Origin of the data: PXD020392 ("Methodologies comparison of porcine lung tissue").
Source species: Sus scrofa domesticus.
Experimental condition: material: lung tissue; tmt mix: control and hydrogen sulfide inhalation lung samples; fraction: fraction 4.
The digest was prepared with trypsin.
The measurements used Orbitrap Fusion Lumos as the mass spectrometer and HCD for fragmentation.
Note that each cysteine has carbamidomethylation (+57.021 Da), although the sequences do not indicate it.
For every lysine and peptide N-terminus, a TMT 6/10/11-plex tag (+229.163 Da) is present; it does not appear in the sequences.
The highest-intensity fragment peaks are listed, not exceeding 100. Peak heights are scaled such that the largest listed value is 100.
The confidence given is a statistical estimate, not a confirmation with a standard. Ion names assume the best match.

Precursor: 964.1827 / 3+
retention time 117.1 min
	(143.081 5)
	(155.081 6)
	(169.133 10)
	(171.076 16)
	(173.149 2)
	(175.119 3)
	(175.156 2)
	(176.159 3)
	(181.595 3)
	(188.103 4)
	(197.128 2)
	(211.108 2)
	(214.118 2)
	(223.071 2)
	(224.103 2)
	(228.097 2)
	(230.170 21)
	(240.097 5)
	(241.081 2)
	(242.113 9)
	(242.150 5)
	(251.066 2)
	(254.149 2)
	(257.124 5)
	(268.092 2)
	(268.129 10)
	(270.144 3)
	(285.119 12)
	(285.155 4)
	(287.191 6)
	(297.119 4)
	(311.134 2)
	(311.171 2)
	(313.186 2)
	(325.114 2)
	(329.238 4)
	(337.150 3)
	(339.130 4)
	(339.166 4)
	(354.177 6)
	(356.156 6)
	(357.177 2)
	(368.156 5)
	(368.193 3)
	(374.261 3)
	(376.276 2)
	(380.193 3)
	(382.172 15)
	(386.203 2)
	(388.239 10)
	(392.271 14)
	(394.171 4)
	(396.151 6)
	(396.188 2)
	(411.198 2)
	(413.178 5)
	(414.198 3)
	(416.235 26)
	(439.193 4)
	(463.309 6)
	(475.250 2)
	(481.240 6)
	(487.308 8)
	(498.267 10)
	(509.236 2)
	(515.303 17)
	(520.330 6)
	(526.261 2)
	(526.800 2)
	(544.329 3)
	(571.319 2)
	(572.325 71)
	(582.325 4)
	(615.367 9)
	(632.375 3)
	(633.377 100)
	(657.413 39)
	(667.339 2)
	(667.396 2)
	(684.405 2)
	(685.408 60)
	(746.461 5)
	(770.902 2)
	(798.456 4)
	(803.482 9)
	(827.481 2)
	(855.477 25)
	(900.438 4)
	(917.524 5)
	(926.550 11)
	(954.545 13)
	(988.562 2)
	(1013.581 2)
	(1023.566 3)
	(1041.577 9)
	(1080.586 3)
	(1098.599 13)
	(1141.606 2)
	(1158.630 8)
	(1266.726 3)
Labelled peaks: -
Sequence: not identified
Observed mass: 2889.526 Da